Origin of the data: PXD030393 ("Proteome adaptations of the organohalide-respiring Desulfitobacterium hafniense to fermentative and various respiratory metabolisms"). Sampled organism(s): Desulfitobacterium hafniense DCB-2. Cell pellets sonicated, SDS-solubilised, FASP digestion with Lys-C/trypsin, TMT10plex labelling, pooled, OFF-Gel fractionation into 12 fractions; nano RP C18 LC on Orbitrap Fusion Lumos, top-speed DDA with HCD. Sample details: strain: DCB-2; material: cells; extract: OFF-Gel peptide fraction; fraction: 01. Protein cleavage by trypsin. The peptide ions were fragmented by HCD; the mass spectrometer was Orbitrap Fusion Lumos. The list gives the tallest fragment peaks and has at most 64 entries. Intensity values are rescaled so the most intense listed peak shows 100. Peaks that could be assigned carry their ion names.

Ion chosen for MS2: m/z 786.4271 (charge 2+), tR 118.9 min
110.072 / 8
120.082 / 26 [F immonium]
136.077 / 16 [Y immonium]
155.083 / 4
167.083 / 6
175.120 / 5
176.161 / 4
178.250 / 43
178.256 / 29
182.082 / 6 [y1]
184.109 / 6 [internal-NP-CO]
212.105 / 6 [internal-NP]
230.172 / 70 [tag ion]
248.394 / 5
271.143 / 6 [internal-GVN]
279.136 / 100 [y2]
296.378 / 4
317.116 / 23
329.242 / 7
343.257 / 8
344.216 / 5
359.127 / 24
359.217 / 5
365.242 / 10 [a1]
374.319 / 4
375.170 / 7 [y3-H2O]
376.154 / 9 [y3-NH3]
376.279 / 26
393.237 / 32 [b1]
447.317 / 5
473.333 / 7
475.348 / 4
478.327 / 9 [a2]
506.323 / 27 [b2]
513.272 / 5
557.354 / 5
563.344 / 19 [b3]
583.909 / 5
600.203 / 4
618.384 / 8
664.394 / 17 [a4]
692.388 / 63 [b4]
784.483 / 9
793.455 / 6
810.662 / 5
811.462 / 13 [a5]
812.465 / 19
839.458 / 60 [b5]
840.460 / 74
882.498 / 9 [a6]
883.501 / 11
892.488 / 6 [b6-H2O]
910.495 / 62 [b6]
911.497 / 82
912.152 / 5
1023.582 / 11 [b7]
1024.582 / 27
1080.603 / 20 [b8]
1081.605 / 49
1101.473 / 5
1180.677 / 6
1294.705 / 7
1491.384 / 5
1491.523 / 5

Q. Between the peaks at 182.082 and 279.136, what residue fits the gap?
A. The spacing of 97.054 matches proline (P), whose residue mass is 97.053.

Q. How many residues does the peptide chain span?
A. The peptide has 12 residues.

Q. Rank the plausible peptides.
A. (+229.16)-YIGEFAIGVNPY [confident]

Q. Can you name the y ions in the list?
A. y1 and y2.

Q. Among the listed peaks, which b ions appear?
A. b1, b2, b3, b4, b5, b6, b7 and b8.